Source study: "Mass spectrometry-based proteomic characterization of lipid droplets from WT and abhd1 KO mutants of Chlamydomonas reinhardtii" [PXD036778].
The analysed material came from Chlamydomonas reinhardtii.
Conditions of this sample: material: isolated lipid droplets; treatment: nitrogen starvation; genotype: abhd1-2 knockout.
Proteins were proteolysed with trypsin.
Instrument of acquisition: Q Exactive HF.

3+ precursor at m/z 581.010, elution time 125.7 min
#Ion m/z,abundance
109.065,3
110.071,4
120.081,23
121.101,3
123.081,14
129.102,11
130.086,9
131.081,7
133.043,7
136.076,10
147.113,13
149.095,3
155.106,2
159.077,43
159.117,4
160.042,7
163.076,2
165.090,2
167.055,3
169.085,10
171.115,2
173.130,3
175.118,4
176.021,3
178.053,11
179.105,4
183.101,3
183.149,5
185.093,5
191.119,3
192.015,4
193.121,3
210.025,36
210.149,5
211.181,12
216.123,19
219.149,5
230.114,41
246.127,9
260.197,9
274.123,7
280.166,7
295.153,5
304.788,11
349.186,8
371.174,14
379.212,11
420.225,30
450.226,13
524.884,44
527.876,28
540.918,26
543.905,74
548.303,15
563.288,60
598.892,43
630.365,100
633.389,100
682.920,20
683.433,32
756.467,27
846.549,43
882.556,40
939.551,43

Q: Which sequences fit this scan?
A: TGAFVLGRPVLPIC(cam)IK
ID confidence: 99%

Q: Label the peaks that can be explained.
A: 120.081 imm(F), 129.102 y1-H2O, 130.086 y1-NH3, 131.081 a2, 133.043 imm(C(cam)), 147.113 y1, 159.077 b2, 230.114 b3, 260.197 y2, 371.174 int PIC(cam), 420.225 y3, 630.365 y5, 633.389 y11²⁺, 682.920 y12²⁺, 756.467 y13²⁺

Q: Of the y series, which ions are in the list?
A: y1, y2, y3, y5, y11, y12 and y13.

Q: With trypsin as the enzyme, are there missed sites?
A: No missed cleavages.

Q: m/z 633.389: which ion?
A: You are looking at y11²⁺ at m/z 633.389, which corresponds to the last 11 residues (LGRPVLPICIK), charge 2+.